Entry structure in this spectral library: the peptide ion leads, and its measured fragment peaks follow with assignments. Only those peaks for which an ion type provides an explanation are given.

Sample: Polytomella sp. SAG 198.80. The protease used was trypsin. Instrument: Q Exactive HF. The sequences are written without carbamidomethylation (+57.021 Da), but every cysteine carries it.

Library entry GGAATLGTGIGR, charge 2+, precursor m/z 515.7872
175.119 28 y1
186.088 12 b3
503.296 10 y5
506.777 25 precursor-H2O++
560.315 100 y6
673.402 71 y7
774.451 80 y8
845.487 19 y9
Est. probability: 0.99

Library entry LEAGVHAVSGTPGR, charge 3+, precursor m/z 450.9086
110.072 11 imm H
175.119 17 y1
209.103 4 internal-HA
215.139 11 a2
243.133 7 b2
312.167 11 y3-NH3
329.191 7 y3
365.193 6 internal-AGVH
441.233 26 y9++
487.264 12 y5
554.795 12 y12++
556.285 4 y6-H2O
574.293 52 y6
610.312 9 y13-H2O++
619.317 6 y13++
673.363 71 y7
744.400 100 y8
881.463 39 y9
Est. probability: 0.98

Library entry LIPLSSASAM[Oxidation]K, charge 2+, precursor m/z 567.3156
129.102 3 y1-H2O
199.181 12 a2
294.150 3 y2
298.175 4 internal-PLS
365.188 3 y3
388.221 2 y4-CH4SO
422.232 9 y9-CH4SO++
445.227 3 y9-H2O++
452.220 6 y4
454.231 13 y9++
459.258 2 y5-CH4SO
523.255 8 y5
546.286 6 y6-CH4SO
610.286 12 y6
633.319 69 y7-CH4SO
697.318 100 y7
746.405 28 y8-CH4SO
810.402 45 y8
843.457 66 y9-CH4SO
907.450 53 y9
Est. probability: 0.99

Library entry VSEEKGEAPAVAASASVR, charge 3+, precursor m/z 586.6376
169.097 3 b2-H2O
175.119 6 y1
240.134 3 internal-APA
298.139 3 b3-H2O
361.219 3 y3
386.205 2 internal-KGEA
432.255 10 y4
455.227 3 b9-H2O++
464.222 6 b9++
499.742 8 b10++
519.290 36 y5
590.325 61 y6
643.347 9 y7-H2O
661.363 100 y7
760.443 25 y8
812.385 10 b8-H2O
830.391 51 b8
928.523 9 y10
980.466 8 b10-H2O
998.481 97 b10
Est. probability: 0.99

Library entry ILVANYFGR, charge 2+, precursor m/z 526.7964
120.080 2 imm F
175.118 1 y1
199.180 8 a2
227.174 7 b2
285.156 1 internal-VAN
349.149 2 internal-ANY
362.180 2 y3-NH3
379.206 2 y3
542.269 6 y4
639.287 4 y5-NH3
656.311 18 y5
710.322 3 y6-NH3
727.348 58 y6
809.392 4 y7-NH3
826.417 100 y7
939.500 25 y8
Est. probability: 0.99